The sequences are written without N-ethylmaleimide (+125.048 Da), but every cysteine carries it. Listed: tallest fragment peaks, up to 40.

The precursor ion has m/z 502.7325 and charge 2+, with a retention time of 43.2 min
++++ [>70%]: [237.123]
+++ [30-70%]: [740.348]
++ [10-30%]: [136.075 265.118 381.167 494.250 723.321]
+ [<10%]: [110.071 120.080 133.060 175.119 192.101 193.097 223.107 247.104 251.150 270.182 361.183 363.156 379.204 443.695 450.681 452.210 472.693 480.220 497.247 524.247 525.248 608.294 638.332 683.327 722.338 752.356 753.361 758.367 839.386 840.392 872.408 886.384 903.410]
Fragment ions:
  110.071 immonium H
  133.060 y(1)
  136.075 immonium Y
  237.123 a(2)
  247.104 y(2)
  251.150 internal-HL
  265.118 b(2)
  381.167 internal-GWH
  443.695 y(7)-NH3++
  452.210 y(7)++
  480.220 y(4)-NH3
  494.250 internal-GWHL
  497.247 y(4)
  683.327 y(5)
  723.321 y(6)-NH3
  740.348 y(6)
  758.367 b(6)
  872.408 b(7)
  886.384 y(7)-NH3
  903.410 y(7)
Candidate sequences: {"TYGWHLNN": 0.99}
PTMs: none | Formula: C46H61N13O13 | Calculated mass: 1003.4512 Da | Precursor mass error: -0.7 ppm | Intensity explained: 81% | Backbone bonds with an ion: 6 of 7 | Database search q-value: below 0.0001 | Precursor neutral mass: 1003.450 Da | Order not fixed by the main ion series: H5-L6

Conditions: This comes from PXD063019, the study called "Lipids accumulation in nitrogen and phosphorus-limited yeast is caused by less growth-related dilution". The study's record names Yarrowia lipolytica and Rhodotorula toruloides. Sample details: strain: IFO0880; material: cells; method: label-free data-dependent acquisition, Orbitrap Fusion Lumos. Protein cleavage by trypsin. Fragmentation = HCD.